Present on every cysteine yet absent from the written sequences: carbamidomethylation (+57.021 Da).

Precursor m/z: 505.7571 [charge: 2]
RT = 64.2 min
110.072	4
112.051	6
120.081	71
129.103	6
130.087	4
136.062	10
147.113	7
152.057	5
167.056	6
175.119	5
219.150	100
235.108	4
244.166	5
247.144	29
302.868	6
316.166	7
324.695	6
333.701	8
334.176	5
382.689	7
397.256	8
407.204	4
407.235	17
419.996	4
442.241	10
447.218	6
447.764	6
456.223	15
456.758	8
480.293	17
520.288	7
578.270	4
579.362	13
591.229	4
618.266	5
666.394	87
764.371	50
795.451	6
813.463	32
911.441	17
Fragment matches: Imm-H = 110.072, Imm-F = 120.081, y1-18 = 129.103, y1-17 = 130.087, y1 = 147.113, a2 = 219.150, int(FS) = 235.108, b2 = 247.144, b3-18 = 316.166, y6-98^2+ = 333.701, b3 = 334.176, y6^2+ = 382.689, y3 = 397.256, y7-98^2+ = 407.235, y7-18^2+ = 447.218, y7^2+ = 456.223, y4-98 = 480.293, y4 = 578.270, y5-98 = 579.362, y6-98 = 666.394, y6 = 764.371, y7-98 = 813.463, y7 = 911.441
Candidate: VFSVT[Phospho]HIK [0.99]
Molecular formula: C44H72N11O14P | Calculated monoisotopic mass: 1009.4998 Da | Precursor mass error: -0.1 ppm | Matched intensity: 83% | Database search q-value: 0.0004 | Protein's organism: Homo sapiens

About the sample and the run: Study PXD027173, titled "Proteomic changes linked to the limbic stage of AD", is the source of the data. Sample source (organism): Homo sapiens. Postmortem brain regions affected in the limbic stage of Alzheimer's disease (Braak III-IV) were compared with control brains by global proteomics, acetylation stoichiometry and phosphoproteomics. The regions are total hippocampus, CA1, entorhinal cortex and perirhinal cortex. Only 7 runs are deposited here, all from Alzheimer's disease tissue, mostly phosphoproteome runs. Digestion enzyme: trypsin. The peptide ions were fragmented by HCD; the mass spectrometer was Q Exactive HF.